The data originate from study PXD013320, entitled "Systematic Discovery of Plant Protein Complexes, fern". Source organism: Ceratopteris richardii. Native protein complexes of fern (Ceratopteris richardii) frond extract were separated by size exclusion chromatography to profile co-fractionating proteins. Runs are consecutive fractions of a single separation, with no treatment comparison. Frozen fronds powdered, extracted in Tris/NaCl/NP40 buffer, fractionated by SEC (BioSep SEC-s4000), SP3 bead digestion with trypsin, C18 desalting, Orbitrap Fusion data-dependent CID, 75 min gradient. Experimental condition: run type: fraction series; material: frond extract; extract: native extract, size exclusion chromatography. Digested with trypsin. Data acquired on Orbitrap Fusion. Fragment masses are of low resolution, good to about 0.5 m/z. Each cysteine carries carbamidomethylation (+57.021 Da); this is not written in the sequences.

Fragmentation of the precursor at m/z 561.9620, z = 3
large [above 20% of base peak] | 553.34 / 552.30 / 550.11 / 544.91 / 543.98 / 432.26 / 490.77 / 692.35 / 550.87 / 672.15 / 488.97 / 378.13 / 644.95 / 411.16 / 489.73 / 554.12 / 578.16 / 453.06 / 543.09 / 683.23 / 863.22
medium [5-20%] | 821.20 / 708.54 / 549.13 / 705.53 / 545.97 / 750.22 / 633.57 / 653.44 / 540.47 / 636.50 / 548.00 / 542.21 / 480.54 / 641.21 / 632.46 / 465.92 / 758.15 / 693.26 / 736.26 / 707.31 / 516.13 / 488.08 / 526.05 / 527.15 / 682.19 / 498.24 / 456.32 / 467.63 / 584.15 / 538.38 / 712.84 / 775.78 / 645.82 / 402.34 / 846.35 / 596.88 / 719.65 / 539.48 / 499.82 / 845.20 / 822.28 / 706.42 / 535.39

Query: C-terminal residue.
Lysine [K].

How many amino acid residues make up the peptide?
16 amino acid residues.

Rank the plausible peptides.
TPHIFPGLNESLGSSK - 0.99

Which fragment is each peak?
y4 = 378.13; y6 = 578.16; y7 = 707.31; y8 = 821.20; y8^2 = 411.16; y9^2 = 467.63; y11^2 = 544.91; b7 = 750.22; b8 = 863.22; b8^2 = 432.26; b13^2 = 682.19; y8 iso1 = 822.28

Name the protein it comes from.
NADH-ubiquinone reductase complex 1 MLRQ subunit (KP509_04G090600, A0A8T2V2U5), residues 75 to 90.

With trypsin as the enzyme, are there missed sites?
None present.

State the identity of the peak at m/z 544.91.
The identity of the m/z 544.91 peak is y11^2: the last 11 residues (PGLNESLGSSK), charge 2+.

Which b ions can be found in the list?
b7, b8 and b13.